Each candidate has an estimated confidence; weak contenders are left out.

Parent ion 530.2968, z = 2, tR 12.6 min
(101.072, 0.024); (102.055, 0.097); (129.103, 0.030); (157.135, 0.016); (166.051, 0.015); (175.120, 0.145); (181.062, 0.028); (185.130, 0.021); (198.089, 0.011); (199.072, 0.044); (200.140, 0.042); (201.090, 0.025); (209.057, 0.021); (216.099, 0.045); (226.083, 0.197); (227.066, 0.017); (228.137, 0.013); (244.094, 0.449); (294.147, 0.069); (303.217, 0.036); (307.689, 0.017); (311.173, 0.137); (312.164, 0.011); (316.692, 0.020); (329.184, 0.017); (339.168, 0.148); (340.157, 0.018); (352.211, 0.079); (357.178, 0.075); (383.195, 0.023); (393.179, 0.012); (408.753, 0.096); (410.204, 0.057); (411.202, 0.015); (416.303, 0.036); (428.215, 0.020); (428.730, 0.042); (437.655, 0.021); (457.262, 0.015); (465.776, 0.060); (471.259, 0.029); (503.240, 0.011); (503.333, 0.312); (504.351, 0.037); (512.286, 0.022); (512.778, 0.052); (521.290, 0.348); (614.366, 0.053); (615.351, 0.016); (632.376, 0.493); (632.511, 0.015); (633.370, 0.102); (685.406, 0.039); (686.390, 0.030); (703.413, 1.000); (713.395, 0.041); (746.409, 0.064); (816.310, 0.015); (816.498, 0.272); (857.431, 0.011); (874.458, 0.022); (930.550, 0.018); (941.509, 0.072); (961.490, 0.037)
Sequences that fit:
  ENIAESLKR | almost certain, 99%
Monoisotopic mass: 1058.5720 Da; Precursor error: +6.6 ppm; Bond coverage: 8 of 8; Protein: Heterodisulfide reductase subunit A (C3Y92_17695, A0A4P6HU23); Residues: 712-720; Order not shown by the fragments: none
Peak assignments: 703.413 (y6), 632.376 (y5), 244.094 (b2), 521.290 (p-H2O++), 503.333 (y4), 816.498 (y7), 226.083 (b2-H2O), 339.168 (b3-H2O), 175.120 (y1), 102.055 (a1), 408.753 (y7++), 352.211 (y6++), 357.178 (b3), 465.776 (y8++), 410.204 (b4-H2O), 614.366 (y5-H2O), 216.099 (a2), 200.140 (NI-CO internal), 685.406 (y6-H2O), 416.303 (y3), 303.217 (y2), 686.390 (y6-NH3), 201.090 (AE internal), 185.130 (IA internal), 428.215 (b4), 316.692 (y5++), 930.550 (y8), 307.689 (y5-H2O++), 227.066 (b2-NH3), 329.184 (a3), 157.135 (IA-CO internal), 615.351 (y5-NH3), 457.262 (y8-NH3++), 228.137 (NI internal)

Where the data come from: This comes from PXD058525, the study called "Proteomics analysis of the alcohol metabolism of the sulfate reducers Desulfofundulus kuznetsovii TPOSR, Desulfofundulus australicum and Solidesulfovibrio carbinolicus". The sample: material: cells; genotype: wild type; treatment: electron donor: ethanol; dose: 20 mM; medium: sulfate basal medium with cobalt and vitamin B12; time: mid-exponential phase. Digestion of the proteins employed trypsin. Run on Orbitrap Exploris 480, fragmented with HCD.